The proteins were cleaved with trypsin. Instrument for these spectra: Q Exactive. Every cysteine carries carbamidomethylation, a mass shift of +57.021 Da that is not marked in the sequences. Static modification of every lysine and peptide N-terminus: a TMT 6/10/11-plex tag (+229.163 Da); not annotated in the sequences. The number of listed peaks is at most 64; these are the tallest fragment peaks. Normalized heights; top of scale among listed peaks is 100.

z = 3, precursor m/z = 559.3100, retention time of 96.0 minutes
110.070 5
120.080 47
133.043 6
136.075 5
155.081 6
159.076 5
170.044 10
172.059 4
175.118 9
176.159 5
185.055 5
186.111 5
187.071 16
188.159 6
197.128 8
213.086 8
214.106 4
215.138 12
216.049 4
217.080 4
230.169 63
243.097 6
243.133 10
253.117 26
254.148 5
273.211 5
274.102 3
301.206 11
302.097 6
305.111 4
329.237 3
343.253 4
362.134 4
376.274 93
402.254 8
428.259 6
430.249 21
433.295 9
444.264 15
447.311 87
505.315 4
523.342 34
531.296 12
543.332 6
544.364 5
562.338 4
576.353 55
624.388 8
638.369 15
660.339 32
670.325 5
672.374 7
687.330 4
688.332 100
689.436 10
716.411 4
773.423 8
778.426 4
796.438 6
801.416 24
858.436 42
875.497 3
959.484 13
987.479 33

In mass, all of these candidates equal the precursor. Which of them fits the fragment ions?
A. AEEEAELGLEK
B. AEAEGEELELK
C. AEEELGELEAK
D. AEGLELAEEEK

C, that is, AEEELGELEAK. b and y ions matched: 5 for A, 3 for B, 11 for C and 4 for D.

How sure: 99%
Peak annotations: b4 (688.332); y1 (376.274); y2 (447.311); intact tag (230.169); y3 (576.353); b6 (858.436); b7 (987.479); a4 (660.339); b5 (801.416); b2 (430.249); int(GE) (187.071); a7 (959.484); int(EL-28) (215.138); a3 (531.296); b1 (301.206); y4 (689.436); int(EL) (243.133); a5 (773.423); a2 (402.254); int(GE-28) (159.076); b4-18 (670.325); a1 (273.211); y6 (875.497)